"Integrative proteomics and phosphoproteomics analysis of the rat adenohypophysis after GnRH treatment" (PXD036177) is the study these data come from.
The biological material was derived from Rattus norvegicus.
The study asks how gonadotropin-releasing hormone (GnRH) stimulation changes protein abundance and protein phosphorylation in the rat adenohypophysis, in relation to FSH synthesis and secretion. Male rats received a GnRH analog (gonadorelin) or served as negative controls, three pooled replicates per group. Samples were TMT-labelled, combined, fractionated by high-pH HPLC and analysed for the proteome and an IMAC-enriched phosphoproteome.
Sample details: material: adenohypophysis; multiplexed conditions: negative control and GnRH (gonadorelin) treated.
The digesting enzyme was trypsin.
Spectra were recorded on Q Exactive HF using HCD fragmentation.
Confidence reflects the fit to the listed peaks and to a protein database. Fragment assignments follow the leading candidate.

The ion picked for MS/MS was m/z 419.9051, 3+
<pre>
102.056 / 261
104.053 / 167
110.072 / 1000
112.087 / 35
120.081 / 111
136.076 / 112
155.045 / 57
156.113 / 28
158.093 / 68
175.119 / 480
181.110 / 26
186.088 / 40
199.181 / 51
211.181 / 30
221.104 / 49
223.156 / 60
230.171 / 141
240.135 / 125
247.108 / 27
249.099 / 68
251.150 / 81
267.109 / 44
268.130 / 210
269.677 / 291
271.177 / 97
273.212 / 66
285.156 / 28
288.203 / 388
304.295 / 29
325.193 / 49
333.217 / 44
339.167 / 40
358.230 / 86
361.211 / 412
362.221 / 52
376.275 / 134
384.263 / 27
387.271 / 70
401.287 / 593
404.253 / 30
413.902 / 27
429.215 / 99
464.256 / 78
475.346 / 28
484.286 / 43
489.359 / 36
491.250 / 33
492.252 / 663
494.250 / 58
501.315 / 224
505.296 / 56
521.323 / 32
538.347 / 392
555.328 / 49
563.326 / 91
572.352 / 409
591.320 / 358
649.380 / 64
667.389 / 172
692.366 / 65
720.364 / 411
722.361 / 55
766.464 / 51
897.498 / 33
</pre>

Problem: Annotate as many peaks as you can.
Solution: 110.072 is H immonium, 492.252 is b2, 401.287 is y3, 175.119 is y1, 361.211 is b1, 720.364 is b4, 538.347 is y4, 288.203 is y2, 591.320 is b3, 269.677 is y4²⁺, 102.056 is E immonium, 667.389 is y5, 104.053 is M immonium, 230.171 is tag ion, 429.215 is b5²⁺, 271.177 is y2-NH3, 563.326 is a3, 251.150 is int. HL, 464.256 is a2, 249.099 is int. EH-H2O, 158.093 is y1-NH3, 692.366 is a4, 649.380 is y5-H2O, 223.156 is int. HL-CO, 766.464 is y6, 325.193 is y5-H2O²⁺, 333.217 is a1, 267.109 is int. EH, 112.087 is R-NH3 immonium, 897.498 is y7, 521.323 is y4-NH3, 413.902 is p-H2O³⁺, 384.263 is y3-NH3

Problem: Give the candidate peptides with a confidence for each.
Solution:
1) (+229.16)-MMVEHLLR (very high, 99%)

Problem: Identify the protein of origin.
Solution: E3 ubiquitin-protein transferase MAEA (Maea, Q5RKJ1), residues 128 to 135.

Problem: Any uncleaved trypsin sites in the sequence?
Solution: None.